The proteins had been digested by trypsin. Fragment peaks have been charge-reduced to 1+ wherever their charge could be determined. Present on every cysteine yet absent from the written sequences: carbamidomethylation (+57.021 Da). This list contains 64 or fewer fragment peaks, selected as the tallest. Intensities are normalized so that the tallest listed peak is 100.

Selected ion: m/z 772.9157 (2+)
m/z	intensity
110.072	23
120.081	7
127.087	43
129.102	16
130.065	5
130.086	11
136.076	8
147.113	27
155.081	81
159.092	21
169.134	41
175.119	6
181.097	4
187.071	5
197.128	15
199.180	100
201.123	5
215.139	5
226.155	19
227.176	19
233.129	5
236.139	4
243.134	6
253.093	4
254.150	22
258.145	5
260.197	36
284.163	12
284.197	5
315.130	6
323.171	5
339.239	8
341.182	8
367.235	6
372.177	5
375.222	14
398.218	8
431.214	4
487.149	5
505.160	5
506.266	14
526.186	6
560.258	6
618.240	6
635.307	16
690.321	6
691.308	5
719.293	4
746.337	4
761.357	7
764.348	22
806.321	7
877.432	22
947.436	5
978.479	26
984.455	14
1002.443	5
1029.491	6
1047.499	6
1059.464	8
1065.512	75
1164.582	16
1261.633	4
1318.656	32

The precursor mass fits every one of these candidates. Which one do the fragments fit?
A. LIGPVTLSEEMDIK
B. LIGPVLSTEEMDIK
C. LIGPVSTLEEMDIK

C, i.e. LIGPVSTLEEMDIK. Counting the matched b and y ions gives 12 for A, 12 for B and 14 for C.

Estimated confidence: 99%
Matched peaks: 199.180 -> a2, 155.081 -> internal GP, 1065.512 -> y9, 127.087 -> internal GP-28, 169.134 -> internal PV-28, 260.197 -> y2, 1318.656 -> y12, 147.113 -> y1, 978.479 -> y8, 764.348 -> y6, 877.432 -> y7, 254.150 -> internal GPV, 227.176 -> b2, 635.307 -> y5, 1164.582 -> y10, 129.102 -> y1-18, 197.128 -> internal PV, 375.222 -> y3, 506.266 -> y4, 284.163 -> internal PVS, 130.086 -> y1-17, 341.182 -> internal GPVS, 367.235 -> internal IGPV, 1047.499 -> y9-18, 243.134 -> internal LE, 284.197 -> b3, 505.160 -> internal EEMD, 215.139 -> internal TL, 372.177 -> internal LEE, 746.337 -> y6-18, 1261.633 -> y11, 431.214 -> internal STLE